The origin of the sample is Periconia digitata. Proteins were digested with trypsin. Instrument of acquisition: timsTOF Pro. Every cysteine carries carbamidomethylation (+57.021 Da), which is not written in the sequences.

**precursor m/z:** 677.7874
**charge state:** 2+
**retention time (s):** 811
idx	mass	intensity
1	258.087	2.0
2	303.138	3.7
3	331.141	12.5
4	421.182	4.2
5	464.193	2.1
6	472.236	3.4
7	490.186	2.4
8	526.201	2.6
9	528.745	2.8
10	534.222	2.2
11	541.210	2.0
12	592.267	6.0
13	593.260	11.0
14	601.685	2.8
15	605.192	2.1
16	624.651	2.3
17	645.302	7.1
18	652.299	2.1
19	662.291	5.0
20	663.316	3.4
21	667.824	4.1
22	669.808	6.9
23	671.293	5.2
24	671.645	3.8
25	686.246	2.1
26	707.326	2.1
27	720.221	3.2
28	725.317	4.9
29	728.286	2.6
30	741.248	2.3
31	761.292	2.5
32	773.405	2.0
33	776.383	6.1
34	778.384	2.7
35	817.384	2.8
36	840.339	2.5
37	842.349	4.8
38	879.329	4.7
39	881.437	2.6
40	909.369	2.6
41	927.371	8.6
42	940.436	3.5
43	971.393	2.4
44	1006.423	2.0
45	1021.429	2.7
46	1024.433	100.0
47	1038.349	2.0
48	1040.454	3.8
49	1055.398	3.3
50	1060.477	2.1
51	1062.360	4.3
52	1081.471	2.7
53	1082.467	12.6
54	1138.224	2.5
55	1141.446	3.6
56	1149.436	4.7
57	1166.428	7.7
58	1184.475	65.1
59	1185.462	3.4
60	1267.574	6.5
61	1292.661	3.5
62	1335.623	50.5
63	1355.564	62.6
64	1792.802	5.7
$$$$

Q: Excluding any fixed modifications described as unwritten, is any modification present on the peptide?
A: No, there is none to report.

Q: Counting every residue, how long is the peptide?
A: The peptide is 11 residues long.

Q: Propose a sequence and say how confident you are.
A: GLCPSDYDYHK (99%)

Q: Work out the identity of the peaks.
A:
- b3, 331.141
- y7^2+, 464.193
- y5-H2O, 707.326
- y5, 725.317
- y6, 840.339
- y7-H2O, 909.369
- y7, 927.371
- y8-H2O, 1006.423
- y8, 1024.433
- y9-H2O, 1166.428
- y9, 1184.475

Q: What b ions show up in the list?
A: b3.

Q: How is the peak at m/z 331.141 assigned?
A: m/z 331.141 represents b3, namely the first 3 residues (GLC), charge 1+.